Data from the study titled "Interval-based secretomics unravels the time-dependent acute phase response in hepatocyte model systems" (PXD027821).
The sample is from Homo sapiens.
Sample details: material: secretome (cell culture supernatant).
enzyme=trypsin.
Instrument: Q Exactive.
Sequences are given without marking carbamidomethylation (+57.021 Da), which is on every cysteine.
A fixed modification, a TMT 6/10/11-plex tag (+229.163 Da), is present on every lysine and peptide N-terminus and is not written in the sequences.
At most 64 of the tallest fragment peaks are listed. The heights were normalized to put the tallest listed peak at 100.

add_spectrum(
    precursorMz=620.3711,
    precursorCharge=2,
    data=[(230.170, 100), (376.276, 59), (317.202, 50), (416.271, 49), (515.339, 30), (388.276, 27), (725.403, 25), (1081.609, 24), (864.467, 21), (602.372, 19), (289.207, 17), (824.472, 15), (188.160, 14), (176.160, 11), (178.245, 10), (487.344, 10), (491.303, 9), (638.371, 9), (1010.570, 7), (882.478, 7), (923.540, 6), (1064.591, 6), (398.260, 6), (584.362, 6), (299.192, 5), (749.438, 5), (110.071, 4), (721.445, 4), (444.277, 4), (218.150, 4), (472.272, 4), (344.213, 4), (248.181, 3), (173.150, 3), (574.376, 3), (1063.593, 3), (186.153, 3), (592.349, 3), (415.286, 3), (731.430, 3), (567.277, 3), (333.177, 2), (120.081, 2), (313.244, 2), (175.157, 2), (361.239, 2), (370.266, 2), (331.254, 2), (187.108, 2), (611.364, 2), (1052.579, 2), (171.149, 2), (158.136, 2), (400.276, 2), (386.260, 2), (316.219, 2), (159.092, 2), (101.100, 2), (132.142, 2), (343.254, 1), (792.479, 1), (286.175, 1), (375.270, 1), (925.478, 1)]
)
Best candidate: SVVSFDK
Confidence in the match: very strong, 99%
Error: +0.0 ppm; Intensity explained: 75%; Backbone bonds with an ion: 6 of 6; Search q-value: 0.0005; Protein: Scaffold attachment factor B1 (SAFB, Q15424); Location: 601-607; Taxon: Homo sapiens
Matched peaks:
y1	376.276
y2	491.303
y3	638.371
y4	725.403
y5	824.472
y6	923.540
b1	317.202
b2	416.271
b3	515.339
b4	602.372
b5	749.438
b6	864.467
b2-H2O	398.260
b4-H2O	584.362
b5-H2O	731.430
a1	289.207
a2	388.276
a3	487.344
a4	574.376
a5	721.445
p-H2O(2+)	611.364
VS internal	187.108
VVS internal	286.175
F immonium	120.081
intact tag	230.170